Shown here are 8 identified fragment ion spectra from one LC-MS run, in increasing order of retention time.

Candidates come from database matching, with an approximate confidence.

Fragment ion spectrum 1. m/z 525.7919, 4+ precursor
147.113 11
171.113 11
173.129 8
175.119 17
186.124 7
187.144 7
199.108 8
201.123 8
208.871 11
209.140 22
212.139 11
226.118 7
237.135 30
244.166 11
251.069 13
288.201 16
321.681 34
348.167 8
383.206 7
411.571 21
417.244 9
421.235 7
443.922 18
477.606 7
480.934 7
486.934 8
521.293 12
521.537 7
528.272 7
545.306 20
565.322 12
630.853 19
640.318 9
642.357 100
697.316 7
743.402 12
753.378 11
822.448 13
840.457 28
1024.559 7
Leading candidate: HVETTEKKPPLPTPQELR (very strong, 99%)
Molecular formula: C93H154N26O29; Explained intensity: 71%; Source protein: Thypedin (PMEA_00033909, A0AAU9XYD0); Neutral mass: 2099.138 Da; Order not fixed by the main ion series: H1-V2, E3-E6, K7-P10
Marked peaks:
  171.11 int. PT-28
  175.12 y1
  199.11 int. PT
  209.14 a2
  226.12 int. PQ
  237.14 b2
  288.20 y2
  321.68 y5^2+
  348.17 b3-18
  383.21 b10^3+
  417.24 y3
  486.93 b13^3+
  521.29 precursor-18^4+
  521.54 precursor-17^4+
  528.27 y4-17
  545.31 y4
  565.32 y10-18^2+
  630.85 b11^2+
  642.36 y5
  697.32 b6
  743.40 y6
  822.45 y7-18
  840.46 y7

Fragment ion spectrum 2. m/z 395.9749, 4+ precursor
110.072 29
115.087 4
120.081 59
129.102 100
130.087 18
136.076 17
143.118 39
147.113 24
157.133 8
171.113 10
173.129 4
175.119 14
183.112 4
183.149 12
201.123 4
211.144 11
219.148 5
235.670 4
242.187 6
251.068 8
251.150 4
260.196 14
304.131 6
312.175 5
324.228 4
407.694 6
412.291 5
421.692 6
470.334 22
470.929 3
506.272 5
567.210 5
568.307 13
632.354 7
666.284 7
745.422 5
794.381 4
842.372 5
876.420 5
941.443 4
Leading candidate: AVFKADQDHVPILK (strong, 90%)
Molecular formula: C73H117N19O20; Explained intensity: 73%; Neutral mass: 1579.870 Da; Order not fixed by the main ion series: A1-V2, A5-V10, P11-I12
Marked peaks:
  110.07 imm. H
  120.08 imm. F
  129.10 y1-18
  130.09 y1-17
  143.12 a2
  147.11 y1
  171.11 b2
  183.15 int. PI-28
  211.14 int. PI
  235.67 y4^2+
  242.19 y2-18
  260.20 y2
  324.23 int. PIL
  470.33 y4
  470.93 y12^3+
  568.31 y10^2+
  632.35 y11^2+

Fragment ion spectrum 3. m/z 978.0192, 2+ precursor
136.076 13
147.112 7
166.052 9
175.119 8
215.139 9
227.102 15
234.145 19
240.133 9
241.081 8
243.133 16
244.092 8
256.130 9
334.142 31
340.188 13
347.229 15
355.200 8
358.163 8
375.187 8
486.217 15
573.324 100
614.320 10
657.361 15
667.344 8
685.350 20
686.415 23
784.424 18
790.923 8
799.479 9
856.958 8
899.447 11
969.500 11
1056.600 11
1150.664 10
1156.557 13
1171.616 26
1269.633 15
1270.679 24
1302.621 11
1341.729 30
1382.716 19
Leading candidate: IEDQKAVDEQILPEISK (very strong, 99%)
Molecular formula: C85H143N21O31; Explained intensity: 80%; Neutral mass: 1954.024 Da; Order not fixed by the main ion series: I1-E2, E9-Q10, P13-E14
Marked peaks:
  147.11 y1
  215.14 a2
  227.10 int. PE
  234.15 y2
  243.13 b2
  244.09 int. DQ
  340.19 int. LPE
  347.23 y3
  358.16 b3
  486.22 b4
  573.32 y5
  614.32 b5
  657.36 a6
  667.34 b6-18
  685.35 b6
  686.42 y6
  784.42 b7
  790.92 y14-17^2+
  799.48 y7
  856.96 y15^2+
  899.45 b8
  969.50 precursor-17^2+
  1056.60 y9
  1156.56 b10
  1171.62 y10
  1269.63 b11
  1270.68 y11
  1341.73 y12
  1382.72 b12

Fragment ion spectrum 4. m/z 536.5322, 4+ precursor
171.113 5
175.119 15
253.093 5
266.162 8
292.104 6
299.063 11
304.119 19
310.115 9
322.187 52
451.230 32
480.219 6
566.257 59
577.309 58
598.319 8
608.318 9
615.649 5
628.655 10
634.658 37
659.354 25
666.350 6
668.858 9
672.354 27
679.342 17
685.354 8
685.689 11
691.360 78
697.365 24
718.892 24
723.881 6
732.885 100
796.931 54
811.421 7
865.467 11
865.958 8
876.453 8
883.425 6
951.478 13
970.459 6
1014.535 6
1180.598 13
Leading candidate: AGIGDHKAGRPLSGFIDEFR (very strong, 99%)
Molecular formula: C95H147N29O28; Explained intensity: 80%; Neutral mass: 2142.100 Da; Order not fixed by the main ion series: K7-A8, P11-L12
Marked peaks:
  171.11 int. GI
  175.12 y1
  253.09 int. DH
  266.16 int. HK
  310.12 int. GDH
  322.19 y2
  451.23 y3
  566.26 y4
  577.31 y15^3+
  615.65 y16^3+
  634.66 y17^3+
  659.35 b14^2+
  668.86 y11^2+
  672.35 y18^3+
  691.36 y19^3+
  697.37 y12^2+
  723.88 b15-18^2+
  732.89 b15^2+
  796.93 y14^2+
  865.47 y15^2+
  883.43 y7
  951.48 y17^2+
  970.46 y8
  1180.60 y10

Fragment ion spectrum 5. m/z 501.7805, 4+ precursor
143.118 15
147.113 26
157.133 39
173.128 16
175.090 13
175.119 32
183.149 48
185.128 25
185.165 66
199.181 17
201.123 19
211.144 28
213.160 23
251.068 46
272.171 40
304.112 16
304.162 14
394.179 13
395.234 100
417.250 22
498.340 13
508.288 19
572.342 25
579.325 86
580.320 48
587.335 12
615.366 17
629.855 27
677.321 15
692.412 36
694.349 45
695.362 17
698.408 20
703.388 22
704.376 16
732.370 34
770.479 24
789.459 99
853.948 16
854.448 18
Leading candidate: LAISDVFDTSGKPKADVLK (strong, 90%)
Molecular formula: C90H150N22O29; Explained intensity: 18%; Source protein: Serine/threonine-protein phosphatase (pdam_00017785, A0A3M6UNL7); Neutral mass: 2003.093 Da; Order not fixed by the main ion series: L1-A2, S4-V6, T9-K12, P13-L18
Marked peaks:
  147.11 y1
  157.13 a2
  185.13 b2
  572.34 y11^2+
  629.86 y12^2+
  703.39 y13^2+
  770.48 y7
  853.95 y16^2+
  854.45 y16^2+ M+1

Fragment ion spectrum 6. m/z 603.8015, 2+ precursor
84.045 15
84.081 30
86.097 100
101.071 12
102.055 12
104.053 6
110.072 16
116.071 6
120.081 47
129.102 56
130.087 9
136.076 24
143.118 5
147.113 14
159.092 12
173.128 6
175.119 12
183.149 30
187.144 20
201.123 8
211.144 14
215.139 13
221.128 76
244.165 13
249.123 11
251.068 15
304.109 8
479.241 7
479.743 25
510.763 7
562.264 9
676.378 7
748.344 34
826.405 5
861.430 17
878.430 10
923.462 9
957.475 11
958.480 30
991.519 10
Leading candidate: TFPLWNTCPK (strong, 90%)
Neutral mass: 1205.588 Da
Marked peaks:
  84.08 imm. K-17
  86.10 imm. L/I
  120.08 imm. F
  129.10 y1-18
  130.09 y1-17
  147.11 y1
  159.09 imm. W
  183.15 int. PL-28
  211.14 int. PL
  221.13 a2
  244.17 y2
  249.12 b2
  479.74 y8^2+
  562.26 y5
  748.34 y6
  861.43 y7
  958.48 y8

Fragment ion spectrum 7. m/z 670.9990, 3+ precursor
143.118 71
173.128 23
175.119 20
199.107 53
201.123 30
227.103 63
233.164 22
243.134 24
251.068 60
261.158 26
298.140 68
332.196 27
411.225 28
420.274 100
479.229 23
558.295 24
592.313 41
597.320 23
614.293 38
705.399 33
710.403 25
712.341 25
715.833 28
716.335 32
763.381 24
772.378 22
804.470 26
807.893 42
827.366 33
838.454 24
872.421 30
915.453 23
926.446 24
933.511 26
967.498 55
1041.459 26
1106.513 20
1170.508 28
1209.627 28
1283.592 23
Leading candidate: GIPEALFLEDVDDFM(ox)RK (very strong, 99%)
Molecular formula: C90H139N21O29S; Explained intensity: 47%; Source protein: Prefoldin subunit 3 (pdam_00007334, A0A3M6V1L1); Neutral mass: 2009.975 Da; Order not fixed by the main ion series: G1-I2, F14-K17
Marked peaks:
  143.12 a2
  298.14 int. PEA
  332.20 int. ALF
  411.23 int. IPEA
  558.30 int. PEALF
  597.32 y4
  614.29 y15^3+
  712.34 y5
  715.83 y11^2+
  716.34 y11^2+ M+1
  763.38 y12-18^2+
  772.38 y12^2+
  807.89 y13^2+
  827.37 y6
  872.42 y14^2+
  926.45 y7
  1041.46 y8
  1106.51 y9-64
  1170.51 y9
  1283.59 y10
Likely also present: FVIHNVQELEVLLM(ox)ANK (3+), giving y2 261.16, y4 479.23, y5 592.31, y6 705.40, b6 710.40, y7 804.47, b7 838.45, y8 933.51, b8 967.50, b10 1209.63

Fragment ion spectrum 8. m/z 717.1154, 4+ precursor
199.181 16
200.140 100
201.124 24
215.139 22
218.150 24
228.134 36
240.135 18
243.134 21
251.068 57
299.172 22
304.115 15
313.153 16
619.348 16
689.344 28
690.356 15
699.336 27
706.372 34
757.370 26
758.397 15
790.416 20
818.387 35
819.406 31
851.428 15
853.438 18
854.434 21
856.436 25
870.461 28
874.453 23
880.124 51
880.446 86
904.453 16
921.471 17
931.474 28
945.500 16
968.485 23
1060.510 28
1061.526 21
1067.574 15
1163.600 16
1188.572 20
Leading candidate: NLAAEDEVKKLTHDLQEIEDQLDAK (strong, 90%)
Molecular formula: C122H201N33O46; Explained intensity: 39%; Neutral mass: 2864.432 Da; Order not fixed by the main ion series: N1-L2, A4-L15, D20-D23, A24-K25
Marked peaks:
  200.14 a2
  201.12 y2-17
  218.15 y2
  228.13 b2
  299.17 b3
  689.34 y6
  818.39 y7
  856.44 y22^3+
  880.12 y23^3+
  931.47 y8
  1060.51 y9
  1188.57 y10

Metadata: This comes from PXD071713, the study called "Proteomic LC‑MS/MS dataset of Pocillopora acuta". Sample: Pocillopora acuta. Experimental condition: material: whole larvae (pool of 10); time: planula larva. Cleaved with trypsin. Fragmentation by HCD; spectra measured on Q Exactive HF.